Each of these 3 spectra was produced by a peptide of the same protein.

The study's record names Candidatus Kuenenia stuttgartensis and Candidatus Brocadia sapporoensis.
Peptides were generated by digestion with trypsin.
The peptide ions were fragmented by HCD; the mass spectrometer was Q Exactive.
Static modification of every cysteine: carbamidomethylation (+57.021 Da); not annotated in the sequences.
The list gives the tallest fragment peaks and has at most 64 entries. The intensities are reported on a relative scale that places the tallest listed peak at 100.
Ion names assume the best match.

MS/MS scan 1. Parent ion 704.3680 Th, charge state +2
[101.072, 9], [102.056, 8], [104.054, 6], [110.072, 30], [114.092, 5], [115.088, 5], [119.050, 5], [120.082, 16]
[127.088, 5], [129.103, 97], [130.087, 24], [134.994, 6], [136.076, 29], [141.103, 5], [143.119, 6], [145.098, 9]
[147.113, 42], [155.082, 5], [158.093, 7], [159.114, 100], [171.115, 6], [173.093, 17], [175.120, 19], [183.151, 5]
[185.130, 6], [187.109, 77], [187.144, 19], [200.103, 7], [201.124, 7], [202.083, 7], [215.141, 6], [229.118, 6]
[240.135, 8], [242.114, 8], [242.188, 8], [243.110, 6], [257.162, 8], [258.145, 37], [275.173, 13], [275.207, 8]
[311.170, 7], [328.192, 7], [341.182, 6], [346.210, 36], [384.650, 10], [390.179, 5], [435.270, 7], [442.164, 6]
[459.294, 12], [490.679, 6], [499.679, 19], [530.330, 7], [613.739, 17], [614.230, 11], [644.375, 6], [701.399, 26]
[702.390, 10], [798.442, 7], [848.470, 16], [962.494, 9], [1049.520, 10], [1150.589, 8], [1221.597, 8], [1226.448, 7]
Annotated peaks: 147.113 = y_1, 275.173 = y_2, 346.210 = y_3, 459.294 = y_4, 530.330 = y_5, 644.375 = y_6, 701.399 = y_7, 848.470 = y_8, 1150.589 = y_11, 187.109 = b_2, 258.145 = b_3, 129.103 = y_1-H2O, 130.087 = y_1-NH3, 257.162 = y_2-H2O, 240.135 = b_3-H2O, 341.182 = b_4-H2O, 159.114 = a_2, 143.119 = int. VA-CO, 145.098 = int. AT-CO, 155.082 = int. AT-H2O, 171.115 = int. VA, 173.093 = int. AT, 185.130 = int. AI, 200.103 = int. AQ, 202.083 = int. SN, 243.110 = int. GNA, 390.179 = int. FGNA, 101.072 = imm. Q, 120.082 = imm. F
Candidate peptides:
- SVATSNFGNAIAQK	99%

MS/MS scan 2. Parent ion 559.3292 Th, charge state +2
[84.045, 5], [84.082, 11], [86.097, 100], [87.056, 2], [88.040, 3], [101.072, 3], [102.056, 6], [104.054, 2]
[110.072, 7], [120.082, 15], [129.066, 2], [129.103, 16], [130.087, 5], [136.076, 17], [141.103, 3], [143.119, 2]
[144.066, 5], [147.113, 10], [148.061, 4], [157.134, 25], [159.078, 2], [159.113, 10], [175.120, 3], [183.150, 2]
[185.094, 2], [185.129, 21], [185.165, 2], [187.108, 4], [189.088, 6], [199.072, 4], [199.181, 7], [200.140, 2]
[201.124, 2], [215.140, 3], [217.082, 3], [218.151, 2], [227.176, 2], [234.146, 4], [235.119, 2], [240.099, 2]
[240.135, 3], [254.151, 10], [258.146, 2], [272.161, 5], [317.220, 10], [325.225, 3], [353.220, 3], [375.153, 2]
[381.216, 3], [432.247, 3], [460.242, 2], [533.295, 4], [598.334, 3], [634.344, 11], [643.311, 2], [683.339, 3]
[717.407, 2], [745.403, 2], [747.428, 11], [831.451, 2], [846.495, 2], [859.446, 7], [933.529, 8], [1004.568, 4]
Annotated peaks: 147.113 = y_1, 317.220 = y_3, 432.247 = y_4, 533.295 = y_5, 634.344 = y_6, 747.428 = y_7, 846.495 = y_8, 933.529 = y_9, 1004.568 = y_10, 185.129 = b_2, 272.161 = b_3, 129.103 = y_1-H2O, 130.087 = y_1-NH3, 258.146 = y_5-H2O++, 254.151 = b_3-H2O, 353.220 = b_4-H2O, 157.134 = a_2, 159.078 = int. AS, 159.113 = int. SV-CO, 187.108 = int. SV, 189.088 = int. TD-CO, 199.072 = int. TD-H2O, 215.140 = int. IT, 217.082 = int. TD, 375.153 = int. TTDG, 84.082 = imm. K-NH3, 86.097 = imm. L/I, 88.040 = imm. D
Candidate peptides:
- IASVITTDGIK	99%

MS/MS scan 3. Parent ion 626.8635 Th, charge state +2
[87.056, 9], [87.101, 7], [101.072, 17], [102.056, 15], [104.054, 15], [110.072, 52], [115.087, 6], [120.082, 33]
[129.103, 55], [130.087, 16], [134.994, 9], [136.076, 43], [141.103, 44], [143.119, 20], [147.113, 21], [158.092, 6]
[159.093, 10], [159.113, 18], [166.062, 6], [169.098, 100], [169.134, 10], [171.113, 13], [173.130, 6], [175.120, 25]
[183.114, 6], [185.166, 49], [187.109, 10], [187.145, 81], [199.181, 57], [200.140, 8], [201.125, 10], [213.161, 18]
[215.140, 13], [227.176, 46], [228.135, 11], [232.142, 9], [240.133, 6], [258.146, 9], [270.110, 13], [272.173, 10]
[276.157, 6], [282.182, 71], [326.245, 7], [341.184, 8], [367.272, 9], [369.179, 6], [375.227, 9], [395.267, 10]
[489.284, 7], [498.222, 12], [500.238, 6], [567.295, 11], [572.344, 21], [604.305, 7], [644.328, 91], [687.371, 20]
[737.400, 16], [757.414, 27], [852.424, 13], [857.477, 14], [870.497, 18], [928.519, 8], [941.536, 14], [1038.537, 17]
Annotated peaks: 147.113 = y_1, 276.157 = y_2, 375.227 = y_3, 644.328 = y_6, 757.414 = y_7, 870.497 = y_8, 941.536 = y_9, 215.140 = b_2, 129.103 = y_1-H2O, 130.087 = y_1-NH3, 258.146 = y_2-H2O, 187.145 = a_2, 270.110 = int. PGD, 282.182 = int. IPA, 369.179 = int. PGDV, 395.267 = int. IPAI, 498.222 = int. PGDVE, 102.056 = imm. E
Candidate peptides:
- TIPAILPGDVEK	99%

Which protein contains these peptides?
Putative phosphoglucomutase (pgm, A0A6G7GY81, Kuenenia stuttgartiensis).

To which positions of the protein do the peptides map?
TIPAILPGDVEK (196-207), SVATSNFGNAIAQK (348-361), IASVITTDGIK (485-495).

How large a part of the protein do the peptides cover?
The coverage comes to 37 of 543 residues, or 7%.